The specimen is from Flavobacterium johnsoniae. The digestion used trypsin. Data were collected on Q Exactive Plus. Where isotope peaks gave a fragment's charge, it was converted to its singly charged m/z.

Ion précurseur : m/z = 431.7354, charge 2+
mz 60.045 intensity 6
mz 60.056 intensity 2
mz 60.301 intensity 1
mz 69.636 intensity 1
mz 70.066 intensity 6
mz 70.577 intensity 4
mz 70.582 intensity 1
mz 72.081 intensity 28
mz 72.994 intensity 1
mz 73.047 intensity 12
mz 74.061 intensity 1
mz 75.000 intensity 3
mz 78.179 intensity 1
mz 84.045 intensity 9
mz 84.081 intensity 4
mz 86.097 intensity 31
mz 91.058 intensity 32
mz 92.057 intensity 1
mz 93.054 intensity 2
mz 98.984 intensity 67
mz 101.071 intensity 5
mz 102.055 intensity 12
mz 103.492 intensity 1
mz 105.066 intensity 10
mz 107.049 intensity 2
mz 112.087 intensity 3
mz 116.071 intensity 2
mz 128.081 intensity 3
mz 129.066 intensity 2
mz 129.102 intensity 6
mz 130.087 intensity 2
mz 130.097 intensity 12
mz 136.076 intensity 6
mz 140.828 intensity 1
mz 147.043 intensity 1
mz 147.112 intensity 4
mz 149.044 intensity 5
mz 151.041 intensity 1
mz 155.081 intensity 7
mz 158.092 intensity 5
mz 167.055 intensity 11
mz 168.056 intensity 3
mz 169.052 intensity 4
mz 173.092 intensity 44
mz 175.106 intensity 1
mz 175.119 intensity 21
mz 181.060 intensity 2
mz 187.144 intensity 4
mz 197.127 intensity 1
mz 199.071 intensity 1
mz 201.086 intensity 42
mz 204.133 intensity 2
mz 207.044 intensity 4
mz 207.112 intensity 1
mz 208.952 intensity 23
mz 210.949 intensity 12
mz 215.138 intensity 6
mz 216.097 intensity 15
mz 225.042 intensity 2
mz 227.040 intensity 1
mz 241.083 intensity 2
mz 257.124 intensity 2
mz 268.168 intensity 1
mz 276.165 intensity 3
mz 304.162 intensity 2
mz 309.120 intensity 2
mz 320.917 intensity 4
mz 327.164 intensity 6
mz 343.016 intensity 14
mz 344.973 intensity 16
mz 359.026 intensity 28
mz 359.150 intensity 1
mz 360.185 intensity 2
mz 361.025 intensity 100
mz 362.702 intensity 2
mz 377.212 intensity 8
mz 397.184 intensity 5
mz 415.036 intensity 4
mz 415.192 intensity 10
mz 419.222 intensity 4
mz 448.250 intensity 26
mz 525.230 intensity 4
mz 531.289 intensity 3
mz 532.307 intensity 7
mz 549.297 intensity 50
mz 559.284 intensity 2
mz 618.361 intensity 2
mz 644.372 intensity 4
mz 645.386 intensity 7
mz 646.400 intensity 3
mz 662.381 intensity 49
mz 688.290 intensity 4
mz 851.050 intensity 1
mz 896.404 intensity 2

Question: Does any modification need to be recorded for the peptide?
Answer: Negative.

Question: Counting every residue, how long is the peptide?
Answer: A total of 8 residues.

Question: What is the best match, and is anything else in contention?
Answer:
#1 AELTATTR, 99%

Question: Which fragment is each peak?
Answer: 175.119 (y1); 276.165 (y2); 377.212 (y3); 448.250 (y4); 549.297 (y5); 662.381 (y6); 201.086 (b2); 158.092 (y1-NH3); 360.185 (y3-NH3); 531.289 (y5-H2O); 644.372 (y6-H2O); 173.092 (a2); 74.061 (immonium T); 84.045 (immonium E-H2O); 86.097 (immonium L/I); 102.055 (immonium E); 112.087 (immonium R-NH3)

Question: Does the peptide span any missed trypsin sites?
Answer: No missed cleavages.

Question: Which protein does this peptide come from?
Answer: Alpha-1,2-mannosidase, putative (SAMN05444388_105105, A0A1M5NS02), residues 166 to 173; the same sequence is also encoded elsewhere (other genes: 1).

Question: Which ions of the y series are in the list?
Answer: y1, y2, y3, y4, y5 and y6.

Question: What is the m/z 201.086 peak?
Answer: The identity of the m/z 201.086 peak is b2: the first 2 residues (AE), charge 1+.